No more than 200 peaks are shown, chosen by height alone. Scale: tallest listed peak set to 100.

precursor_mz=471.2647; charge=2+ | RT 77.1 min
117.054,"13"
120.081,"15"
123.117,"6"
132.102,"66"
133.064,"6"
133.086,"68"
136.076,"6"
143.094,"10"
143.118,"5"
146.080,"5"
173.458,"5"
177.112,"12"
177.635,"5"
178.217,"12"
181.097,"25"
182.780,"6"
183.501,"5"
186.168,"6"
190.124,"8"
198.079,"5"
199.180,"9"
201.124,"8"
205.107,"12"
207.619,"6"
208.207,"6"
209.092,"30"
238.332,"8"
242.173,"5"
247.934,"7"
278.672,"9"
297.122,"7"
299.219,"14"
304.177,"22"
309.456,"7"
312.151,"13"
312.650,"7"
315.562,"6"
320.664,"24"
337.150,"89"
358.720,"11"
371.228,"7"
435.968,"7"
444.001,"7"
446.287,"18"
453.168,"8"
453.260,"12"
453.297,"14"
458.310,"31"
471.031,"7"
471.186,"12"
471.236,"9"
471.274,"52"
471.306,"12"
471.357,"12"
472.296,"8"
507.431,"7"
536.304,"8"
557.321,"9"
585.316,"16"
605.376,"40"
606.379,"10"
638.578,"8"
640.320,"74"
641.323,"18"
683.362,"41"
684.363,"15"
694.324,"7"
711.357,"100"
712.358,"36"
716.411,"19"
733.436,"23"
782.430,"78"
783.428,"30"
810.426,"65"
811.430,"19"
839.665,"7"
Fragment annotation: 132.102 [y1 +L] | 458.310 [y4 +RAV] | 605.376 [y5 +F] | 733.436 [y6 +Q] | 209.092 [b2 +[-17.0265]-QP] | 337.150 [b3 +Q] | 640.320 [b5 +FR] | 320.664 [b5^2] | 711.357 [b6 +A] | 810.426 [b7 +V] | 716.411 [y6-NH3] | 312.151 [b5-NH3^2] | 694.324 [b6-NH3] | 181.097 [a2] | 683.362 [a6] | 782.430 [a7] | 304.177 [int(FR)] | 120.081 [immonium F] | 312.650 [b5-NH3^2 iso1] | 606.379 [y5 iso1] | 641.323 [b5 iso1] | 684.363 [a6 iso1] | 712.358 [b6 iso1] | 783.428 [a7 iso1] | 811.430 [b7 iso1]
Plausible peptides:
1. [-17.0265]-QPQFRAVL [99%]
Modified residues: cyclisation to pyroglutamate on the N-terminus; Precursor mass error: +1.9 ppm; Backbone bonds with an ion: 6 of 7; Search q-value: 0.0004; From protein: Elongation factor 1-gamma (EEF1G, P26641); Species: Homo sapiens; Observed mass: 940.515 Da

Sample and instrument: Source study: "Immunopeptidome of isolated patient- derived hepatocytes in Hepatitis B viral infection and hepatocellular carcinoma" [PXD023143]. organism=Homo sapiens. The sample: extract: HLA-I bound peptides (immunoprecipitation). Sample preparation did not include digestion with a protease. Recorded with HCD fragmentation (instrument: Orbitrap Fusion Lumos).